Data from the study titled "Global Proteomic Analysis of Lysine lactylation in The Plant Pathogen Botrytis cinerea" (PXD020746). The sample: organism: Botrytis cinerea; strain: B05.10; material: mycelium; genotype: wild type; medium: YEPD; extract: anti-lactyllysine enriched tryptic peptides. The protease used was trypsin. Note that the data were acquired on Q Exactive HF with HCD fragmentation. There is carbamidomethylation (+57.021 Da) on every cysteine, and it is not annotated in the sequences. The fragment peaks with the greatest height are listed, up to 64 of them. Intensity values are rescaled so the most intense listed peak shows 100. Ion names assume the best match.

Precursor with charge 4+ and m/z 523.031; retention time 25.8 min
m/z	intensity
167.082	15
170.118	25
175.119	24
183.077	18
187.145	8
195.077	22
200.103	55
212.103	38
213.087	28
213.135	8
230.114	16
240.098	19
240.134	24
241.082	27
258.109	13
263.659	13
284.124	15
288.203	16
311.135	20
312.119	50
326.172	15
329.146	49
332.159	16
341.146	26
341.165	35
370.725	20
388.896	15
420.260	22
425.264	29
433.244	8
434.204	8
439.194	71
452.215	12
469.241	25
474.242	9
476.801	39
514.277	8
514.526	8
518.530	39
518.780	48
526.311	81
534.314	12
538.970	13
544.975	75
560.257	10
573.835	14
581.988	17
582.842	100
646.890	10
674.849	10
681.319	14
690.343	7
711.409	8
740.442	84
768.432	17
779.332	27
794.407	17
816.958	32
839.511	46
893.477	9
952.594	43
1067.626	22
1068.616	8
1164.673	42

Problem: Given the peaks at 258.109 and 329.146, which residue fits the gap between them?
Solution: gap=71.037; residue=alanine (A); residue mass=71.037

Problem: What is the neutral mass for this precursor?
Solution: From (m/z − 1.00728) × 4 we get 2088.095 Da.

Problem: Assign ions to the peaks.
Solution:
* 175.119 = y1 +R
* 288.203 = y2 +L
* 425.264 = y3 +H
* 213.135 = y3++
* 526.311 = y4 +T
* 263.659 = y4++
* 740.442 = y5 +K(+86.04)
* 370.725 = y5++
* 839.511 = y6 +V
* 420.260 = y6++
* 952.594 = y7 +L
* 476.801 = y7++
* 1067.626 = y8 +D
* 534.314 = y8++
* 1164.673 = y9 +P
* 582.842 = y9++
* 388.896 = y9+++
* 646.890 = y10++ +K
* 711.409 = y11++ +E
* 768.432 = y12++ +N
* 816.958 = y13++ +P
* 544.975 = y13+++
* 258.109 = b2 +QE
* 329.146 = b3 +A
* 573.835 = y9-H2O++
* 240.098 = b2-H2O
* 241.082 = b2-NH3
* 311.135 = b3-H2O
* 312.119 = b3-NH3
* 439.194 = b4-H2O
* 779.332 = b7-H2O
* 560.257 = b10-H2O++
* 230.114 = a2
* 518.530 = precursor-H2O++++
* 518.780 = precursor-NH3++++
* 200.103 = int(AQ)
* 212.103 = int(PN)
* 213.087 = int(PD)
* 326.172 = int(PDL)
* 341.146 = int(PNE)
* 469.241 = int(PNEK)
* 681.319 = int(PNEKPD)

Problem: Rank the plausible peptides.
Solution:
  QEAQPNEKPDLVK(+86.04)THLR (0.90)

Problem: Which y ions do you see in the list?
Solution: y1, y2, y3, y4, y5, y6, y7, y8, y9, y10, y11, y12 and y13.

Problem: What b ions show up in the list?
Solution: b2 and b3.

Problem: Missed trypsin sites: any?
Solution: None present.

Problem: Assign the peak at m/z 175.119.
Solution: At m/z 175.119 the ion is y1, which denotes the last residue (R), charge 1+.